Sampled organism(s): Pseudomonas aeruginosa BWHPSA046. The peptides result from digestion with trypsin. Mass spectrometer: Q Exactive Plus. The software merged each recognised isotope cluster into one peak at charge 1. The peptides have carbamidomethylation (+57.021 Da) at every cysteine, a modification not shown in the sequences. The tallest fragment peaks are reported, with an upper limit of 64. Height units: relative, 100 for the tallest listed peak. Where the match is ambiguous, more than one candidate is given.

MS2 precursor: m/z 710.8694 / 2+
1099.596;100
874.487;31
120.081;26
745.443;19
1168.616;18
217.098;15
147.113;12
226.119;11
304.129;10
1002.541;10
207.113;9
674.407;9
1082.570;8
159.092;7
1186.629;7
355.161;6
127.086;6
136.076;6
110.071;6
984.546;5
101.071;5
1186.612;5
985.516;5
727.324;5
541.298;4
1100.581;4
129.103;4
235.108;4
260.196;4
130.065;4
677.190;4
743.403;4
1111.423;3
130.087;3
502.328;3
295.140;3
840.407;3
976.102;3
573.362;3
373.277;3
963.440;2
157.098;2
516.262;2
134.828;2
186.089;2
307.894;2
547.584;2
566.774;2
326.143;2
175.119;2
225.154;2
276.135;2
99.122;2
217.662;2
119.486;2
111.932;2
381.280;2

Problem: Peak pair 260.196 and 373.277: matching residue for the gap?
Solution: The separation is 113.081, consistent with leucine or isoleucine (L/I) at residue mass 113.084.

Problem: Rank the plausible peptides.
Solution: FSSPQEATAELLK
Match confidence: very high, 99%

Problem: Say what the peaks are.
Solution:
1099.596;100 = y10
874.487;31 = y8
120.081;26 = F immonium
745.443;19 = y7
1168.616;18 = y11-H2O
217.098;15 = b2-H2O
147.113;12 = y1
226.119;11 = PQ internal
304.129;10 = b3-H2O
1002.541;10 = y9
207.113;9 = a2
674.407;9 = y6
1082.570;8 = y10-NH3
159.092;7 = unassigned
1186.629;7 = y11
355.161;6 = PQE internal
127.086;6 = unassigned
136.076;6 = unassigned
110.071;6 = unassigned
984.546;5 = unassigned
101.071;5 = Q immonium
1186.612;5 = unassigned
985.516;5 = y9-NH3
727.324;5 = unassigned
541.298;4 = y10-H2O^2
1100.581;4 = unassigned
129.103;4 = y1-H2O
235.108;4 = b2
260.196;4 = y2
130.065;4 = unassigned
677.190;4 = unassigned
743.403;4 = unassigned
1111.423;3 = unassigned
130.087;3 = y1-NH3
502.328;3 = unassigned
295.140;3 = unassigned
840.407;3 = unassigned
976.102;3 = unassigned
573.362;3 = y5
373.277;3 = y3
963.440;2 = unassigned
157.098;2 = unassigned
516.262;2 = unassigned
134.828;2 = unassigned
186.089;2 = unassigned
307.894;2 = unassigned
547.584;2 = unassigned
566.774;2 = unassigned
326.143;2 = unassigned
175.119;2 = unassigned
225.154;2 = unassigned
276.135;2 = unassigned
99.122;2 = unassigned
217.662;2 = unassigned
119.486;2 = unassigned
111.932;2 = unassigned
381.280;2 = unassigned

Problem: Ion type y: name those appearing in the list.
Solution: y1, y2, y3, y5, y6, y7, y8, y9, y10 and y11.

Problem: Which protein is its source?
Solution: Citrate synthase (prpC, A0A077JPT6), residues 236 to 248 (shared; other genes: 1).

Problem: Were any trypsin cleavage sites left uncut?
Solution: Zero missed sites.